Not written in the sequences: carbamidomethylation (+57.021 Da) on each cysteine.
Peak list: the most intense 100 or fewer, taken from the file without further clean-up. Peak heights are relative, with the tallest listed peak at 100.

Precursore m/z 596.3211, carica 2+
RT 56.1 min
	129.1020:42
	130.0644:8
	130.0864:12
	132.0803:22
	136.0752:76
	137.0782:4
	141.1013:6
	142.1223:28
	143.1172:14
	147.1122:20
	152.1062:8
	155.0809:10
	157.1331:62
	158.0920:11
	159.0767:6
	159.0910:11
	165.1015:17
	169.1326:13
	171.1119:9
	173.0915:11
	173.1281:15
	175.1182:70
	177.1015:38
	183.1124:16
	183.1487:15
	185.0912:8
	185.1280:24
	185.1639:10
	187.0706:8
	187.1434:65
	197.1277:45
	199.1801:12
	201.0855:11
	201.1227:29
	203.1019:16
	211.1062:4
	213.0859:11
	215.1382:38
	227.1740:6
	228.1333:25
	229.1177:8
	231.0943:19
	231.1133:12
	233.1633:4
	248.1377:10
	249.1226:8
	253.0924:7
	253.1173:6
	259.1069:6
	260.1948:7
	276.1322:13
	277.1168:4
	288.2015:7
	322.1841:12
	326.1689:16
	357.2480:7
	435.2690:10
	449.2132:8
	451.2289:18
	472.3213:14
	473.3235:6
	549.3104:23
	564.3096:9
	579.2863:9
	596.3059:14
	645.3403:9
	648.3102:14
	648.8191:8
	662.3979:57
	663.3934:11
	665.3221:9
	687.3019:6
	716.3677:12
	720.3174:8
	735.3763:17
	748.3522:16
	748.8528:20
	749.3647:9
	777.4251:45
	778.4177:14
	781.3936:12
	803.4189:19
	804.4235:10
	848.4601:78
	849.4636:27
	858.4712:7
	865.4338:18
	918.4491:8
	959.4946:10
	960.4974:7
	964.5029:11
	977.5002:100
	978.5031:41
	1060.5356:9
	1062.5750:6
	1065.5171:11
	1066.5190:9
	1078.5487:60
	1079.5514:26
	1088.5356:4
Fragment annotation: 175.1182 [y(1)] | 322.1841 [y(2)] | 435.2690 [y(3)] | 549.3104 [y(4)] | 662.3979 [y(5)] | 777.4251 [y(6)] | 848.4601 [y(7)] | 977.5002 [y(8)] | 1078.5487 [y(9)] | 215.1382 [b(2)] | 158.0920 [y(1)-NH3] | 959.4946 [y(8)-H2O] | 1060.5356 [y(9)-H2O] | 197.1277 [b(2)-H2O] | 326.1689 [b(3)-H2O] | 187.1434 [a(2)] | 849.4636 [y(7) M+1] | 960.4974 [y(8)-H2O M+1] | 978.5031 [y(8) M+1] | 1079.5514 [y(9) M+1]
Candidate: ITEADLNLFR
Estimated confidence: very strong
Modified residues: none
Theoretical neutral mass: 1190.6295 Da
Bonds covered: 9 of 9
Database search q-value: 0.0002
Taxon: Phaeodactylum tricornutum
Looks chimeric with: INVSIFDEVR, 2+, precursor 596.32. Ions: 228.1333 [b(2)] | 665.3221 [y(5)] | 865.4338 [y(7)] | 918.4491 [b(8)] | 964.5029 [y(8)]

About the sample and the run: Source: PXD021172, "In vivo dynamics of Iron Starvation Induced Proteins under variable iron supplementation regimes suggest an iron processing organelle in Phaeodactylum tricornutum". Organism(s): Phaeodactylum tricornutum. The sample: material: cells. Digestion: trypsin. MS instrument: Q Exactive Plus.